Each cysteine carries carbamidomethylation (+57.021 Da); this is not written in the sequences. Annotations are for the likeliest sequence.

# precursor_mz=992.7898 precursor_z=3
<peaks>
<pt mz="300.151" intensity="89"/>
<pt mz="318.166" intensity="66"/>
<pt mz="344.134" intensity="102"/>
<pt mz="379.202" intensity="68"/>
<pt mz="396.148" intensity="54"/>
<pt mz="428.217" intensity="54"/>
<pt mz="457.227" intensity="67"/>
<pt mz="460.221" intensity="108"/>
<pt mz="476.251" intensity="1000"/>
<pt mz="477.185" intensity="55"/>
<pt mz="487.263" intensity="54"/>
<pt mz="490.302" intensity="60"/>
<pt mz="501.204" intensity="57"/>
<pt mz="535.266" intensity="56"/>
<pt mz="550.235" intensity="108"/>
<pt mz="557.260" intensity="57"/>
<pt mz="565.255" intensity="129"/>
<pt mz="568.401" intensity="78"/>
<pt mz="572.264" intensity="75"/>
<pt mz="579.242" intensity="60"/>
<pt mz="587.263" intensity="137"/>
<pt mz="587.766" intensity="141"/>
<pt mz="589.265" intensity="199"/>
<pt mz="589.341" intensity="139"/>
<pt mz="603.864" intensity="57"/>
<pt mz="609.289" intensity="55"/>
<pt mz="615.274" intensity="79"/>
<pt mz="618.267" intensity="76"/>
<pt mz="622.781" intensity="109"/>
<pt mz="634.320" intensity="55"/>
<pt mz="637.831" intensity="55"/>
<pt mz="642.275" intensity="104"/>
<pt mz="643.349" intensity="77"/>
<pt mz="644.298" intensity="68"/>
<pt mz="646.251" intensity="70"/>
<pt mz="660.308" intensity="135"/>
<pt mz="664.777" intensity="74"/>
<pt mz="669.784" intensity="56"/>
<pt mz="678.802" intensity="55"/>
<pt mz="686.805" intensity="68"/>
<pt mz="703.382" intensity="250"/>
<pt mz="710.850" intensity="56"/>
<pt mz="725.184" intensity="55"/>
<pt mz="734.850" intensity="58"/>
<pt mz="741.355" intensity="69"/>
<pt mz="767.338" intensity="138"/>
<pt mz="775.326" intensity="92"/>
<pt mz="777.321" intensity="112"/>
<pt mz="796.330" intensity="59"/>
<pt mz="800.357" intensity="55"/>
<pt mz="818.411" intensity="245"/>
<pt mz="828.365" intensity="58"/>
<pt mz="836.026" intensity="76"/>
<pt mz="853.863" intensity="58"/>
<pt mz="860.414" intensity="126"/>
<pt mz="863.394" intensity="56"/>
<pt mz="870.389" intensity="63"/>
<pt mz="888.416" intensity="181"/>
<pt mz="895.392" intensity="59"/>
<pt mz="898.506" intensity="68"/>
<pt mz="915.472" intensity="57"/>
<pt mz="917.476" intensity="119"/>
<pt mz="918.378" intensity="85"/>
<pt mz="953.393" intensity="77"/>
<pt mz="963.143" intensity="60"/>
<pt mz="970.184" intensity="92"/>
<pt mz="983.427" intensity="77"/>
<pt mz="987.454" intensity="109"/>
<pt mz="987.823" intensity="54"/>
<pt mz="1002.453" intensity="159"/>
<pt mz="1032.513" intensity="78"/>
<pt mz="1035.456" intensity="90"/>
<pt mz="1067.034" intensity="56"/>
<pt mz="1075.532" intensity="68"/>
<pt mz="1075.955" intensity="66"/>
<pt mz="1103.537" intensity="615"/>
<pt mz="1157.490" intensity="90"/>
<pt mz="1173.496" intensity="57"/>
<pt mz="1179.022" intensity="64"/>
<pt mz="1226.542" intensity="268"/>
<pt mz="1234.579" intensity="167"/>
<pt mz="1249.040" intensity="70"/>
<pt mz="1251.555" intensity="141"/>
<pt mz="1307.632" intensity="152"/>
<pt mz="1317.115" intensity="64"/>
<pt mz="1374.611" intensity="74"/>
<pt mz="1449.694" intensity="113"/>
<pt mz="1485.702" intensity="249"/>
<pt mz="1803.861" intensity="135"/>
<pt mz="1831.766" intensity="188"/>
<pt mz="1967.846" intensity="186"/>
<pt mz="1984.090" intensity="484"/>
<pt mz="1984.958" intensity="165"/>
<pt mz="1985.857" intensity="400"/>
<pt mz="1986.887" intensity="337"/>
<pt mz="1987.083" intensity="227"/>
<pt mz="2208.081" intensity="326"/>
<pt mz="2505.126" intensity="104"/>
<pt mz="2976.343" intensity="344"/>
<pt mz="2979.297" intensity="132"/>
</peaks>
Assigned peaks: 344.134 (b3-NH3), 379.202 (y3), 428.217 (int QLGE), 460.221 (b4), 476.251 (y4), 589.265 (b5), 589.341 (y5), 609.289 (y11-NH3++), 644.298 (y12-H2O++), 660.308 (b6), 703.382 (y6), 775.326 (b7), 818.411 (y7), 860.414 (a8), 870.389 (b8-H2O), 888.416 (b8), 917.476 (y8), 1002.453 (b9), 1032.513 (y9), 1103.537 (y10), 1226.542 (b12-H2O), 1234.579 (y11), 1485.702 (b14), 1803.861 (y17)
Sequences that fit:
1. QMTVEADLNNGAQLGEAMADVDNLPTMK | strong, 90%
Mods: none
Formula: C122H202N34O46S3
Matched intensity: 37%
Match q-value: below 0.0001
Source protein: Cation/multidrug efflux pump AcrB (acrB, A0A0H3CCS3)
Species: Caulobacter vibrioides
Precursor neutral mass: 2975.348 Da

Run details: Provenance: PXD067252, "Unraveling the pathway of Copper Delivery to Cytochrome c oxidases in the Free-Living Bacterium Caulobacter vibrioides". Organism: Caulobacter vibrioides NA1000. Experimental condition: strain: NA1000; material: whole cells. Proteolysis: trypsin. Which instrument? timsTOF Pro.